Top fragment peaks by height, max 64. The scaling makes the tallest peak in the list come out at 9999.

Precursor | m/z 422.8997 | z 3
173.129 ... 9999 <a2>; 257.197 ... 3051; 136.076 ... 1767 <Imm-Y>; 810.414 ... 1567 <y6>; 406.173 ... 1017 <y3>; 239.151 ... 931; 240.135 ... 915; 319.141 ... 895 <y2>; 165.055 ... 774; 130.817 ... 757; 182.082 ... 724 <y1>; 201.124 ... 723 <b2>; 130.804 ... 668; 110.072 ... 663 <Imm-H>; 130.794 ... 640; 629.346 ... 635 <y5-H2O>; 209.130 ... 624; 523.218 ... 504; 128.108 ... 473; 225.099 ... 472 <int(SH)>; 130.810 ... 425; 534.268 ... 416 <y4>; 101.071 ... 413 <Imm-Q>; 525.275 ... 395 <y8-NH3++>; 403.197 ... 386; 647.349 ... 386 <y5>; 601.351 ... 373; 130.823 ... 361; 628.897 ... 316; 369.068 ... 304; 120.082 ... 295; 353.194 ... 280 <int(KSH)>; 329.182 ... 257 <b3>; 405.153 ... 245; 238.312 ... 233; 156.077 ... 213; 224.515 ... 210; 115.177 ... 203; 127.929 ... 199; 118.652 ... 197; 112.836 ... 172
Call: SIQKYIKSHY
ID confidence: confident, 99%
Competing matches: none
Modified residues: none
Molecular formula: C59H91N15O16
Calculated monoisotopic mass: 1265.6768 Da
Backbone bonds with an ion: 8 of 9
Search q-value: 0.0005
Species: Homo sapiens
Observed mass: 1265.677 Da
Stretches of unproven order: S1-I2

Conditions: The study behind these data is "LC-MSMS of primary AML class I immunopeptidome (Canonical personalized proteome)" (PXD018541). The sample derives from Homo sapiens. Recorded for this sample: material: leukemic blasts; clinical group: acute myeloid leukemia; extract: MHC class I peptides. No protease step here; the peptides were measured undigested. Instrument | Q Exactive HF.